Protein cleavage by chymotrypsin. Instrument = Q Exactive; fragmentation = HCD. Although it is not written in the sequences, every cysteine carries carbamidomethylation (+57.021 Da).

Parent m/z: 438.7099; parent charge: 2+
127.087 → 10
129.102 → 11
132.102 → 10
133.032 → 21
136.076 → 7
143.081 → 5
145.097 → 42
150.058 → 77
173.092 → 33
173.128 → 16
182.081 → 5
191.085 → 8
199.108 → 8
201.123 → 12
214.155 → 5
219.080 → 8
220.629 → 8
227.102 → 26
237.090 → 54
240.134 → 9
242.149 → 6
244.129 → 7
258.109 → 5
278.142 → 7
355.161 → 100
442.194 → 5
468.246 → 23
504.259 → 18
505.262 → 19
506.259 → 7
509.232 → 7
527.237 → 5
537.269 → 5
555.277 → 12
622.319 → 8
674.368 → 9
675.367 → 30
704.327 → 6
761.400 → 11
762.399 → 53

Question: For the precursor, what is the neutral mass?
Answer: Neutral mass = 2 × (m/z − 1.00728) = 875.405 Da.

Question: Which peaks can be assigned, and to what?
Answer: y1+ +M at 150.058, y2+ +S at 237.090, y6+ at 704.327, b2+ +AT at 173.092, y2-H2O+ at 219.080, b5-H2O+ at 509.232, b6-H2O+ at 622.319, a2+ at 145.097, a3+ at 242.149, internal PEQ at 355.161, internal PEQI at 468.246, internal PEQIS at 555.277

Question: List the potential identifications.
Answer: ATPEQISM
Est. probability: 95%
Next best: none

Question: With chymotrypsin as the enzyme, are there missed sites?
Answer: There are none.

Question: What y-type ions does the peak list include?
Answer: y1, y2 and y6.

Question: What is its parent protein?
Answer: ATP-dependent RNA helicase A (DHX9, Q08211), residues 355 to 362.

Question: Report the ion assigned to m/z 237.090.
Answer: That's y2+ at m/z 237.090, in other words the last 2 residues (SM), charge 1+.